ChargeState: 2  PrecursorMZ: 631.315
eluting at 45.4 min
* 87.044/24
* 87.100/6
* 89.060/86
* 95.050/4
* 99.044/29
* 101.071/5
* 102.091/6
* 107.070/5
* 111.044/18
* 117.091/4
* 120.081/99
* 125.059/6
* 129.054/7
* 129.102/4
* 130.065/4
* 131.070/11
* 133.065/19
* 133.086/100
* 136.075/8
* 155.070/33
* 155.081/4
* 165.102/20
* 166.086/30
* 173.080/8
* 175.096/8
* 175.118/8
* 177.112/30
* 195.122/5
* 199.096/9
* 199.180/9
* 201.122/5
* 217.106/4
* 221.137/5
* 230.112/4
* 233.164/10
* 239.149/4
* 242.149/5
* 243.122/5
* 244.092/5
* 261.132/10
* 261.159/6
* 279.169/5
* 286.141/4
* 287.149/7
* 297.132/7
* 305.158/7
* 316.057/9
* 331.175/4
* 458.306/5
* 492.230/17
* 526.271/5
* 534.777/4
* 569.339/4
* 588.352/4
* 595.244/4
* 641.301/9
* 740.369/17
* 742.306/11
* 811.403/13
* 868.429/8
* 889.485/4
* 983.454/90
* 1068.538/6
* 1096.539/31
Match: LQFHDVAGDIF, very strong, 99%
Modifications: none
Theoretical neutral mass: 1260.6139 Da
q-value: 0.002
Specificity: one end was not made by the enzyme
Order not shown by the fragments: L1-Q2, F3-H4
Peak identities:
* 87.044/24 "none"
* 87.100/6 "none"
* 89.060/86 "none"
* 95.050/4 "none"
* 99.044/29 "none"
* 101.071/5 "imm. Q"
* 102.091/6 "none"
* 107.070/5 "none"
* 111.044/18 "none"
* 117.091/4 "none"
* 120.081/99 "imm. F"
* 125.059/6 "none"
* 129.054/7 "none"
* 129.102/4 "none"
* 130.065/4 "none"
* 131.070/11 "none"
* 133.065/19 "none"
* 133.086/100 "none"
* 136.075/8 "none"
* 155.070/33 "none"
* 155.081/4 "none"
* 165.102/20 "none"
* 166.086/30 "y1+"
* 173.080/8 "none"
* 175.096/8 "none"
* 175.118/8 "none"
* 177.112/30 "none"
* 195.122/5 "none"
* 199.096/9 "none"
* 199.180/9 "none"
* 201.122/5 "none"
* 217.106/4 "none"
* 221.137/5 "none"
* 230.112/4 "none"
* 233.164/10 "none"
* 239.149/4 "none"
* 242.149/5 "b2+"
* 243.122/5 "none"
* 244.092/5 "internal AGD"
* 261.132/10 "none"
* 261.159/6 "y2-H2O+"
* 279.169/5 "y2+"
* 286.141/4 "internal DVA"
* 287.149/7 "none"
* 297.132/7 "none"
* 305.158/7 "none"
* 316.057/9 "none"
* 331.175/4 "none"
* 458.306/5 "none"
* 492.230/17 "b9++"
* 526.271/5 "b4+"
* 534.777/4 "none"
* 569.339/4 "none"
* 588.352/4 "none"
* 595.244/4 "none"
* 641.301/9 "b5+"
* 740.369/17 "b6+"
* 742.306/11 "none"
* 811.403/13 "b7+"
* 868.429/8 "b8+"
* 889.485/4 "none"
* 983.454/90 "b9+"
* 1068.538/6 "a10+"
* 1096.539/31 "b10+"

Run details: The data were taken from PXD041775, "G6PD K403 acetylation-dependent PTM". Sample from Homo sapiens. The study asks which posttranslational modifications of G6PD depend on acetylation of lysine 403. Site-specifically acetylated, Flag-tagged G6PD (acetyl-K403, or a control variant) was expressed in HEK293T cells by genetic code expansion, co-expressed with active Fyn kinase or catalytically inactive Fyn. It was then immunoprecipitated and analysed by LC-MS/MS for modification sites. The sample: strain: HEK293T; material: immunoprecipitated Flag-tagged G6PD (gel band); extract: anti-Flag immunoprecipitation, in-gel tryptic digest. The proteins underwent trypsin digestion. Instrument: Q Exactive; fragmentation: HCD.